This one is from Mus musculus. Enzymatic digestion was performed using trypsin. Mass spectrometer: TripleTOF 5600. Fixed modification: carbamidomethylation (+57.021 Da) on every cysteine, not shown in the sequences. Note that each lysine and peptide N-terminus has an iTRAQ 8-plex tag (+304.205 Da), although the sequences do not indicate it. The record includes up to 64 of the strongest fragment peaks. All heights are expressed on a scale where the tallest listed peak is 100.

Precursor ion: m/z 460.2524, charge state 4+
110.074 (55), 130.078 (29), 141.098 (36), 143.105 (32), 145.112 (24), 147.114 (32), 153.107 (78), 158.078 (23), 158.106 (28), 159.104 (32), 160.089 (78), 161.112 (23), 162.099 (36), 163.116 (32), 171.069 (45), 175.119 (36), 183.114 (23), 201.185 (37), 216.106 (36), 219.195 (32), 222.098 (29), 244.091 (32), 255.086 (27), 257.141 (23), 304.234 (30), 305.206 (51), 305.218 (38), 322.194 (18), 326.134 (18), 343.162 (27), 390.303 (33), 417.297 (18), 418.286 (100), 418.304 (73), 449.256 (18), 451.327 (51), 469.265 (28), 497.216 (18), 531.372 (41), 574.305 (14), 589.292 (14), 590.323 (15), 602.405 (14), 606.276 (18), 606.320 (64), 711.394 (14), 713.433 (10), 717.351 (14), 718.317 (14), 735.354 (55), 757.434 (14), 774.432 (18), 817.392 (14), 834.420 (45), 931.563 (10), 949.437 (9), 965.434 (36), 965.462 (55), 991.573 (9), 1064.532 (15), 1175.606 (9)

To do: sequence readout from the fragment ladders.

The 4+ precursor ion, m/z 460.2524, has neutral mass 1836.980 Da.

From a start of water plus a proton (19.018), the y ions read from the C-terminal end:
y1 175.119: +156.101 = R
y3 469.265: +294.146 = tentatively F + F
y4 606.320: +137.055 = H
y5 735.354: +129.034 = E
y6 834.420: +99.066 = V
y7 965.462: +131.042 = M
y8 1064.532: +99.070 = V
Taking the last y ion from MH+ leaves 773.46 = an unresolved gap

Stepping through the b ions from the N-terminus, beginning from a proton (1.007):
b1 418.304: +417.297 = L/I with the terminal +304.21
b2 531.372: +113.068 = L/I

Joining the ladders at b 531.372 and y 1064.532: 243.09 = a gap, perhaps D + Q, or E + N, or G + W

These singly charged ions give only part of the sequence: LL(243.09 Da)VMVEH(294.146 Da)R. Mass does not tell L from I, so L stands for either.

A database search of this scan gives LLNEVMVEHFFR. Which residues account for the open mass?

- NE: calculated 243.086, observed 243.09
- FF: calculated 294.137, observed 294.146
The whole peptide comes to 1836.986 Da, against 1836.980 measured.

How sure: secure
Explained peaks:
110.074  Imm-H
175.119  y(1)
343.162  internal-NEV
390.303  a(1)
418.304  b(1)
469.265  y(3)
497.216  internal-MVEH
531.372  b(2)
589.292  y(4)-17
606.320  y(4)
717.351  y(5)-18
718.317  y(5)-17
735.354  y(5)
757.434  b(4)-17
817.392  y(6)-17
834.420  y(6)
965.462  y(7)
1064.532  y(8)